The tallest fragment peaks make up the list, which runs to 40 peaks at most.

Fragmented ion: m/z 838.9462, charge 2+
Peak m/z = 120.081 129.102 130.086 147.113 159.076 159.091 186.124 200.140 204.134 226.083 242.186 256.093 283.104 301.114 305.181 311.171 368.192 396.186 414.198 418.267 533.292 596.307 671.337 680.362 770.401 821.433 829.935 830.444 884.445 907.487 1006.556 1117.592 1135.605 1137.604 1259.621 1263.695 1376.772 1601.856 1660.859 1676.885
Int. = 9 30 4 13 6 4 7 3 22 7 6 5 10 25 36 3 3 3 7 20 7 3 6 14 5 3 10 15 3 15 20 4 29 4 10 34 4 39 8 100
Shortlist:
  E[Carbamidomethyl]NIKEVNIFDITGK | 50%
  [Carbamidomethyl]-ENIKEVNIFDITGK | 25%
  something unlisted | 25%
Positional isomers that this scan does not fully resolve.
Observed mass: 1675.878 Da
Fragment assignments under the best match: y1 147.113, y2 204.134, y3 305.181, y4 418.267, y5 533.292, y6 680.362, y8 907.487, y9 1006.556, y10 1135.605, y11 1263.695, y12 1376.772, b2 301.114, b3 414.198, b5 671.337, b6 770.401, b7 884.445, b10 1259.621, y1-H2O 129.102, y1-NH3 130.086, y2-H2O 186.124, y10-H2O 1117.592, b2-H2O 283.104, b3-H2O 396.186, a1 159.076, precursor-H2O 2+ 829.935, precursor 1676.885, int(IK) 242.186, imm F 120.081, precursor-H2O 2+ M+1 830.444

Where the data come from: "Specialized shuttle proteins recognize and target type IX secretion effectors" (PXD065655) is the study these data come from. The sample is from Flavobacterium johnsoniae. Experimental condition: strain: CJ1827 (streptomycin-resistant derivative of ATCC 17061); material: cell lysate; medium: Casitone Yeast Extract (CYE); extract: anti-GFP co-immunoprecipitation after DSSO cross-linking. Digestion of the proteins employed trypsin. The data come from Q Exactive Plus. Peaks come from MaxQuant's processed lists, in which most multiply charged fragments are given as 1+.